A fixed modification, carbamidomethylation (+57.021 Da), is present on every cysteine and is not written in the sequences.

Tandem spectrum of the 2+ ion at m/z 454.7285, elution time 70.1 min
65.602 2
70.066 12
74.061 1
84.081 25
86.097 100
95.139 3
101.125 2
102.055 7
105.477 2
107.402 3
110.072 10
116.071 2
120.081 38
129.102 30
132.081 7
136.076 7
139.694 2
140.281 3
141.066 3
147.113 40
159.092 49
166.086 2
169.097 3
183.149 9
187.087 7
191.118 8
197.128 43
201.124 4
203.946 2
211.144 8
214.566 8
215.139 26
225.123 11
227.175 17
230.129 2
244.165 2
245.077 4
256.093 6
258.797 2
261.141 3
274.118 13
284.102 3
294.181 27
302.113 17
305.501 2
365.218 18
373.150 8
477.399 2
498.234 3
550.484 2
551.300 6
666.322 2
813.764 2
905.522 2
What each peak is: 147.113 (y1 +K) | 294.181 (y2 +F) | 365.218 (y3 +A) | 551.300 (y4 +W) | 666.322 (y5 +D) | 129.102 (y1-H2O) | 225.123 (b2-H2O) | 102.055 (a1) | 215.139 (a2) | 274.118 (int DW-CO) | 302.113 (int DW) | 373.150 (int DWA) | 84.081 (Imm-K-NH3) | 86.097 (Imm-L/I) | 120.081 (Imm-F) | 159.092 (Imm-W)
Putative IDs:
1. ELDWAFK, 0.95
Modified residues: none; Chemical formula: C44H61N9O12; Calculated monoisotopic mass: 907.4440 Da; Mass error: -1.7 ppm; Share of listed intensity explained: 68%; Backbone bonds with an ion: 5 of 6; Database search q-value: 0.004

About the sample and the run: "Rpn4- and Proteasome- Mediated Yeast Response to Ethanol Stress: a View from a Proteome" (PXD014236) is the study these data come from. Material from Saccharomyces cerevisiae was analysed. The sample: medium: YPD. Peptides were produced with trypsin as the protease. Data acquired on Q Exactive HF.